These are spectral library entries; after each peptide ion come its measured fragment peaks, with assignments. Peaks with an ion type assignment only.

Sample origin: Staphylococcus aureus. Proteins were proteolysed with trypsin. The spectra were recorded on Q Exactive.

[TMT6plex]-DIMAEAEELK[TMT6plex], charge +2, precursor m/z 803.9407
102.06 19 immonium E
201.09 31 internal-AE
230.17 725 tag ion
245.13 11 internal-IM
259.09 13 internal-EE
272.12 13 internal-AEA
330.13 24 internal-EAE
332.13 16 internal-MAE
345.20 999 b1
359.25 12 y1-NH3
376.28 596 y1
401.17 12 internal-AEAE
403.16 15 internal-MAEA
430.29 302 a2
458.28 559 b2
489.36 440 y2
561.33 90 a3
589.32 598 b3
600.39 45 y3-H2O
618.40 295 y3
632.36 77 a4
660.36 399 b4
729.43 35 y4-H2O
747.44 206 y4
761.40 123 a5
789.40 575 b5
800.47 12 y5-H2O
818.48 373 y5
832.44 31 a6
860.44 316 b6
929.51 52 y6-H2O
947.52 239 y6
961.48 49 a7
989.48 346 b7
1000.55 17 y7-H2O
1018.56 350 y7
1090.53 60 a8
1100.51 18 b8-H2O
1118.52 453 b8
1131.59 20 y8-H2O
1149.60 320 y8
1203.61 23 a9
1213.60 11 b9-H2O
1231.61 175 b9
1244.67 13 y9-H2O
1262.68 204 y9
Confidence: very high

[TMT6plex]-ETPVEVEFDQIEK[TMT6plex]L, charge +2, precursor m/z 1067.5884
101.07 25 immonium Q
120.08 44 immonium F
169.13 74 internal-PV-CO
197.13 58 internal-PV
229.12 31 internal-VE
230.17 999 tag ion
244.09 23 internal-DQ
298.18 26 internal-TPV
326.17 113 internal-PVE
331.22 291 a1
359.21 867 b1
391.16 24 internal-FDQ
425.24 52 internal-PVEV
427.22 54 internal-TPVE
432.27 320 a2
460.26 859 b2
487.31 49 internal-EK[TMT6plex]
489.36 511 y2
539.30 37 b3-H2O
554.28 45 internal-PVEVE
557.31 30 b3
600.39 56 y3-H2O
618.40 407 y3
628.39 147 a4
656.38 234 b4
728.45 40 internal-QIEK[TMT6plex]
731.49 177 y4
757.43 93 a5
785.42 527 b5
841.54 59 y5-H2O
842.52 120 y5-NH3
856.50 47 a6
859.55 385 y5
884.49 225 b6
974.57 141 y6
985.54 35 a7
1002.04 39 b13++
1013.53 204 b7
1121.64 162 y7
1132.61 20 a8
1160.60 50 b8
1250.68 162 y8
1275.63 238 b9
1349.75 110 y9
1403.69 91 b10
1478.79 74 y10
1516.78 55 b11
1645.83 67 b12
1674.92 145 y12
1775.96 31 y13
1986.05 27 b13-NH3
Confidence: very high

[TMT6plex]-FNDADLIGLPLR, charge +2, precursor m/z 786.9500
112.09 51 immonium R-NH3
120.08 12 immonium F
158.09 61 y1-NH3
175.12 476 y1
183.15 177 internal-LP-CO
211.14 163 internal-LP
227.18 12 internal-LI
230.17 598 tag ion
268.17 16 internal-GLP
271.18 99 y2-NH3
284.20 34 internal-LIG
288.20 19 y2
300.15 11 internal-ADL
349.24 176 a1
367.25 17 y3-H2O
368.23 596 y3-NH3
377.24 214 b1
385.26 254 y3
399.22 11 internal-DLIG
415.18 11 internal-DADL
416.14 37 internal-NDAD
463.29 36 a2
481.31 38 y4-NH3
491.28 118 b2
498.34 66 y4
538.33 22 y5-NH3
555.36 168 y5
589.28 16 b3-NH3
606.31 698 b3
651.42 12 y6-NH3
668.44 104 y6
677.34 84 b4
764.50 14 y7-NH3
774.36 21 b5-H2O
775.35 32 b5-NH3
781.53 999 y7
792.37 990 b5
877.46 40 a6
878.54 15 y8-H2O
879.53 36 y8-NH3
887.45 14 b6-H2O
896.55 96 y8
905.46 493 b6
967.59 638 y9
990.54 36 a7
1000.53 13 b7-H2O
1018.54 199 b7
1057.55 17 b8-H2O
1064.61 13 y10-H2O
1075.56 573 b8
1082.62 108 y10
1160.65 81 a9
1179.64 57 y11-NH3
1188.65 217 b9
1196.66 262 y11
1285.69 13 b10
Confidence: very high

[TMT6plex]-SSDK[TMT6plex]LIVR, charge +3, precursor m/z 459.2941
112.09 93 immonium R-NH3
157.11 34 y1-H2O
158.09 137 y1-NH3
175.12 999 y1
185.16 29 internal-IV-CO
199.18 14 internal-LI-CO
213.16 22 internal-IV
227.18 12 internal-LI
230.17 380 tag ion
257.16 121 y2-NH3
274.19 80 y2
289.21 34 a1
317.20 56 b1
370.24 24 y3-NH3
376.24 13 a2
386.22 11 b2-H2O
387.27 57 y3
443.35 13 internal-K[TMT6plex]L-CO
471.35 32 internal-K[TMT6plex]L
478.31 14 y6-NH3++
500.36 51 y4
519.26 404 b3
542.84 11 b6-H2O++
560.32 23 internal-SDK[TMT6plex]
584.43 41 internal-K[TMT6plex]LI
673.41 29 internal-SDK[TMT6plex]L
848.52 23 a4
857.61 391 y5
876.52 676 b4
961.61 411 a5
972.64 37 y6
989.60 979 b5
1059.67 95 y7
1074.69 283 a6
1102.69 632 b6
Confidence: very high

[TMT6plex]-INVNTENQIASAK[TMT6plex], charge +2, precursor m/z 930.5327
101.07 12 immonium Q
186.12 18 internal-NV-CO
214.12 26 internal-NV
216.10 18 internal-NT
230.17 999 tag ion
243.11 31 internal-NQ
315.26 285 a1
343.25 355 b1
356.19 13 internal-NQI
376.28 411 y1
429.30 51 a2
447.31 234 y2
457.30 454 b2
473.20 16 internal-TENQ
516.33 15 y3-H2O
528.37 217 a3
534.34 373 y3
556.37 225 b3
587.37 19 y4-H2O
642.41 31 a4
670.41 200 b4
718.47 174 y5
743.46 35 a5
753.44 15 b5-H2O
771.46 100 b5
829.50 35 y6-NH3
846.52 68 y6
872.50 31 a6
882.49 22 b6-H2O
900.50 156 b6
921.53 14 prec-H2O++
922.03 201 prec-NH3++
943.54 22 y7-NH3
960.57 120 y7
997.52 14 b7-NH3
1014.54 106 b7
1071.60 14 y8-H2O
1089.61 66 y8
1114.61 46 a8
1125.57 45 b8-NH3
1142.60 191 b8
1190.66 100 y9
1238.67 22 b9-NH3
1255.68 98 b9
1287.68 35 y10-NH3
1304.70 86 y10
1309.69 19 b10-NH3
1326.72 62 b10
1403.77 26 y11
1413.76 34 b11
1484.78 20 b12
1500.80 28 y12-NH3
1517.81 55 y12
Confidence: very high